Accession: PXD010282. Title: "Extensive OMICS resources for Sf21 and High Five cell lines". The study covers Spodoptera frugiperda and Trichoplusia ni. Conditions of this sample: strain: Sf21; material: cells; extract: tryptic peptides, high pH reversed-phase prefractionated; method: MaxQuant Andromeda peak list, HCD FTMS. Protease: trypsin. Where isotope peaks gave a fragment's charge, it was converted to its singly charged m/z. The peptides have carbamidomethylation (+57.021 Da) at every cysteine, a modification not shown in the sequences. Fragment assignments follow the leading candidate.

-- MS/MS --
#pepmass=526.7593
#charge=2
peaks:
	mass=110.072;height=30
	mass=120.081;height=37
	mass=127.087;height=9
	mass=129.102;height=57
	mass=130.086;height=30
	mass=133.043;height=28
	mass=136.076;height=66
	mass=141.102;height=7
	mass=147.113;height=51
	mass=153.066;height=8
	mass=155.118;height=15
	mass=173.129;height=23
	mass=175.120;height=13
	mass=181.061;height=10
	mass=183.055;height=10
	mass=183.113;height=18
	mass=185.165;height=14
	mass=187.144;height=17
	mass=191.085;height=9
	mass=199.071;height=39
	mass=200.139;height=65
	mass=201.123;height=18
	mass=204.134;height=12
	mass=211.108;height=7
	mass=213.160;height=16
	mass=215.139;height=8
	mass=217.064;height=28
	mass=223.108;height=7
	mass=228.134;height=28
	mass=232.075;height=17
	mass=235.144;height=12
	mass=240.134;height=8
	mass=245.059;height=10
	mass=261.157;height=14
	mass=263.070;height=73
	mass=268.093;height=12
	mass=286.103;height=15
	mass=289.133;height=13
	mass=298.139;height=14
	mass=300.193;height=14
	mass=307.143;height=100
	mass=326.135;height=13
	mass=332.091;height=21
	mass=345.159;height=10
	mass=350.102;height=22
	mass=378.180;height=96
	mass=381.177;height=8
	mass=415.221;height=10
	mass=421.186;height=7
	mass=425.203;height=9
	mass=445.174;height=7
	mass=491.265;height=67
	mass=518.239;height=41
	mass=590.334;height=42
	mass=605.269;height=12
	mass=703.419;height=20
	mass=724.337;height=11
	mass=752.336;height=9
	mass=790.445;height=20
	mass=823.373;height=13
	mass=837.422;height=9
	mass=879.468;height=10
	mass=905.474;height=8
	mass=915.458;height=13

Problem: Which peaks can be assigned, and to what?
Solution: y1 +K = 147.113, y2 +C = 307.143, y3 +A = 378.180, y4 +I = 491.265, y5 +V = 590.334, y6 +L = 703.419, y7 +S = 790.445, y8 +D = 905.474, b2 +M[+15.9949]D = 263.070, b3 +S = 350.102, y1-H2O = 129.102, y1-NH3 = 130.086, y2-H2O = 289.133, b2-CH4SO = 199.071, b2-H2O = 245.059, b3-CH4SO = 286.103, b3-H2O = 332.091, b4-H2O = 445.174, int(SL-CO) = 173.129, int(SL-H2O) = 183.113, int(LV-CO) = 185.165, int(SL) = 201.123, int(LV) = 213.160, int(AC) = 232.075, int(SLV) = 300.193, int(IAC) = 345.159, int(DSLV) = 415.221, immonium C(cam) = 133.043

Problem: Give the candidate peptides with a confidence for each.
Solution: M[+15.9949]DSLVIACK
Assignment confidence: high

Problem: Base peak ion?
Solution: m/z 307.143 = y2; the last 2 residues (CK), charge 1+.